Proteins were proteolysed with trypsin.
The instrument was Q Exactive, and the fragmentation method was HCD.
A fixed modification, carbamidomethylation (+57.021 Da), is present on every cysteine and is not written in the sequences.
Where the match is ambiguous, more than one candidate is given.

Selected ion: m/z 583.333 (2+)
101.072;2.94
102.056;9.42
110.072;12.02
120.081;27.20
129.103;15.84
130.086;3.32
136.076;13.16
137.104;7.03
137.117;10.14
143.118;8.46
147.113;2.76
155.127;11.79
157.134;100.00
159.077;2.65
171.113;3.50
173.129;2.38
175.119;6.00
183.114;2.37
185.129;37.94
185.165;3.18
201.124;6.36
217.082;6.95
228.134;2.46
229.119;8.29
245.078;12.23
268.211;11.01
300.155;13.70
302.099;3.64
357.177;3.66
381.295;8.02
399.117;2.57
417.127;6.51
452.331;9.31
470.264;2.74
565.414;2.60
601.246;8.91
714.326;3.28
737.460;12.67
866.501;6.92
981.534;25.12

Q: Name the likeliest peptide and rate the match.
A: ALDEGDIALLK(+8.01)
Confidence: near certain
Alternatives: none found

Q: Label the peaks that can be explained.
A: 102.06 = E immonium | 137.12 = y1-H2O | 155.13 = y1 | 157.13 = a2 | 185.13 = b2 | 201.12 = int. LD-CO | 217.08 = int. DE-CO | 229.12 = int. LD | 245.08 = int. DE | 268.21 = y2 | 300.16 = b3 | 302.10 = int. DEG | 357.18 = int. GDIA | 381.30 = y3 | 417.13 = int. DEGD | 452.33 = y4 | 565.41 = y5 | 601.25 = b6 | 714.33 = b7 | 737.46 = y7 | 866.50 = y8 | 981.53 = y9

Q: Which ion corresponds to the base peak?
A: The signal at m/z 157.134 is annotated a2: the first 2 residues (AL), charge 1+, minus CO.

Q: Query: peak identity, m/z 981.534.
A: Peak m/z 981.534 -> y9: the last 9 residues (DEGDIALLK), charge 1+.

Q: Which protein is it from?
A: 26S proteasome regulatory subunit 7 (PSMC2, P35998, Homo sapiens), residues 24 to 34.